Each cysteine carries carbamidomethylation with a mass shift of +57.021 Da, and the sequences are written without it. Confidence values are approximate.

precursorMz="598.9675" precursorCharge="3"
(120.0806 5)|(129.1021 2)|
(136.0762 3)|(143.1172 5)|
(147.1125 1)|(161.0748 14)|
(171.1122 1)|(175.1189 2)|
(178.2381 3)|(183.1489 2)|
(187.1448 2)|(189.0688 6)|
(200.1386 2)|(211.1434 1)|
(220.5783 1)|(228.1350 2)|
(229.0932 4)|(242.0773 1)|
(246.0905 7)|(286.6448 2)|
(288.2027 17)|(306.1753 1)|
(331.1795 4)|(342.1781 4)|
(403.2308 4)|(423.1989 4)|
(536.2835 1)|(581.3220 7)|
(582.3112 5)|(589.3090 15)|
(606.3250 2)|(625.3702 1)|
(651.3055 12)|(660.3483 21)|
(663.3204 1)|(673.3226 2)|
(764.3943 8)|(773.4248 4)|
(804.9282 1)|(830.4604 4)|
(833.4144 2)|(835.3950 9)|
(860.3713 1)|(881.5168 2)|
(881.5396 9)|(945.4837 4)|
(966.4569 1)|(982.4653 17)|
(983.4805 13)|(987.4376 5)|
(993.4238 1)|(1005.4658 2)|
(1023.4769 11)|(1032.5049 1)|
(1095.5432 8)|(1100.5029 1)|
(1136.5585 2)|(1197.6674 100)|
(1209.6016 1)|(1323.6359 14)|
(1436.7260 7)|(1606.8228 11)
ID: GMGLINNIFNDEAMKK, 0.99
PTMs: none; Chemical formula: C77H127N21O24S2; Monoisotopic mass: 1793.8804 Da; Precursor error: +0.1 ppm; Bonds covered: 10 of 15; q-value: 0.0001; Source protein: Amidophosphoribosyltransferase (LOC113494579, A0A7E5VKQ0); Residues: 115-130; Organism: Trichoplusia ni; Residues the ladder does not order: G1-M2, N10-D11, E12-K15
Fragment annotation:
120.0806 → imm(F)
129.1021 → y(1)-18
147.1125 → y(1)
161.0748 → a(2)
189.0688 → b(2)
246.0905 → b(3)
331.1795 → AMK internal
342.1781 → INN internal
606.3250 → y(5)
835.3950 → y(7)
982.4653 → y(8)
1095.5432 → y(9)
1209.6016 → y(10)
1323.6359 → y(11)
1436.7260 → y(12)
1606.8228 → y(14)

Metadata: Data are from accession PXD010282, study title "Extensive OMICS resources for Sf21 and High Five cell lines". The study's record names Spodoptera frugiperda and Trichoplusia ni. Conditions of this sample: strain: High Five; material: cells; extract: tryptic peptides, high pH reversed-phase prefractionated; method: MaxQuant Andromeda peak list, HCD FTMS. The peptides come from proteins digested with trypsin. Where isotope peaks gave a fragment's charge, it was converted to its singly charged m/z.